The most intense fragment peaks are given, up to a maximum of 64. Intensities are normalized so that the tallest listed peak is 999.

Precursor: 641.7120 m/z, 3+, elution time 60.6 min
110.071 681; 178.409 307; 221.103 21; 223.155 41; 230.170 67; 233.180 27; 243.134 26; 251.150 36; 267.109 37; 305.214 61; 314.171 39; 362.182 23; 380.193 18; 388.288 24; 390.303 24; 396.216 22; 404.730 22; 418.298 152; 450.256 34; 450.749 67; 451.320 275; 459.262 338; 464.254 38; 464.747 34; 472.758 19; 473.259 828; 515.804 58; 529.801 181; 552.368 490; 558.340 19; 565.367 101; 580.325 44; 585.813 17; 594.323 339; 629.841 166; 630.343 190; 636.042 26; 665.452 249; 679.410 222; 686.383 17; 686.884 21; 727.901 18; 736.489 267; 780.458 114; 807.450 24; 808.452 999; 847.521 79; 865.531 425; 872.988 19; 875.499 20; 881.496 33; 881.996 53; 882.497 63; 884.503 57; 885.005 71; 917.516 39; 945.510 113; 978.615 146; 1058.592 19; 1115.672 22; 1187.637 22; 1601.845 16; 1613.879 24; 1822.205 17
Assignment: [+304.2071]-LFNEHIEALTK[+304.2071] (almost certain, 99%)
Mods: a TMTpro tag on the N-terminus and a TMTpro tag on K11; Elemental formula: C76[13C]14H145N17[15N]4O24; Calculated monoisotopic mass: 1922.1122 Da; Precursor error: +1.0 ppm; Cleavages seen: 10 of 10; Protein: Transcription elongation regulator 1 (TCERG1, O14776); Observed mass: 1922.114 Da
Assigned peaks: Imm-H = 110.071 | internal-HI-CO = 223.155 | internal-IE = 243.134 | internal-HI = 251.150 | internal-EH = 267.109 | tag ion = 305.214 | internal-IEA = 314.171 | internal-EHI-H2O = 362.182 | internal-EHI = 380.193 | a1 = 390.303 | b1 = 418.298 | y1 = 451.320 | b5-H2O²⁺ = 464.254 | b5-NH3²⁺ = 464.747 | b5²⁺ = 473.259 | b6²⁺ = 529.801 | y2 = 552.368 | y7²⁺ = 558.340 | b2 = 565.367 | b7-NH3²⁺ = 585.813 | b7²⁺ = 594.323 | b8²⁺ = 629.841 | b8²⁺ iso1 = 630.343 | precursor-NH3³⁺ = 636.042 | y3 = 665.452 | b3 = 679.410 | b9²⁺ = 686.383 | b9²⁺ iso1 = 686.884 | b10-H2O²⁺ = 727.901 | y4 = 736.489 | a4 = 780.458 | b4 = 808.452 | y5-H2O = 847.521 | y5 = 865.531 | a5 = 917.516 | b5 = 945.510 | y6 = 978.615 | b6 = 1058.592 | y7 = 1115.672 | b7 = 1187.637

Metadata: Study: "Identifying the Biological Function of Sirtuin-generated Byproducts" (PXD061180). Material from Homo sapiens was analysed. Sample details: strain: HCT116; material: cell lysate; extract: soluble fraction after 48-58 °C heat gradient; multiplexed treatments: water control, O-acetyl-ADP-ribose, ADP-ribose, nicotinamide, NAD, AMP (1 mM each). Proteolysis: trypsin. How were the spectra acquired? On Orbitrap Fusion Lumos, using HCD.